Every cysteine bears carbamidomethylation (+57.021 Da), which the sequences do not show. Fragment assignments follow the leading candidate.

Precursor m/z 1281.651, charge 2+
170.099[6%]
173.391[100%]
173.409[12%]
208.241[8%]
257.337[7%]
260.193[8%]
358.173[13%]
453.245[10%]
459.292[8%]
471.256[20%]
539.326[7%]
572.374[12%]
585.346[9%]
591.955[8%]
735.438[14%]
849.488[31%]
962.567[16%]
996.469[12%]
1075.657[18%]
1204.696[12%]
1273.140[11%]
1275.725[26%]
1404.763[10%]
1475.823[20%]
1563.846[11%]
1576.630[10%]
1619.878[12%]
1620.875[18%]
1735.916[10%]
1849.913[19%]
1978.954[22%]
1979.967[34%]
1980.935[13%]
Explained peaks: 260.193 = y2, 459.292 = y4, 572.374 = y5, 735.438 = y6, 849.488 = y7, 962.567 = y8, 1075.657 = y9, 1204.696 = y10, 1275.725 = y11, 1404.763 = y12, 1475.823 = y13, 1619.878 = y15, 1849.913 = y17, 1978.954 = y18, 358.173 = b4, 471.256 = b5, 453.245 = b5-H2O, 1273.140 = p-NH3++, 1620.875 = y15 isotope, 1979.967 = y18 isotope
Call: TAGQIIEDDGSAEAEIINYLAQIK
Confidence: very strong, 99%
Mods: none; Formula: C111H180N28O41; Calculated mass: 2561.2861 Da; Share of listed intensity explained: 61%; Source protein: Electron transfer flavoprotein subunit beta (etfB2, A0A0D8FTU7); Position in protein: 228-251; Precursor neutral mass: 2561.287 Da; Residues the ladder does not order: T1-Q4, G10-S11, A21-Q22, I23-K24

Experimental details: The sample derives from Ferrimicrobium acidiphilum DSM 19497. Digested with trypsin. These are HCD spectra acquired on Orbitrap Fusion.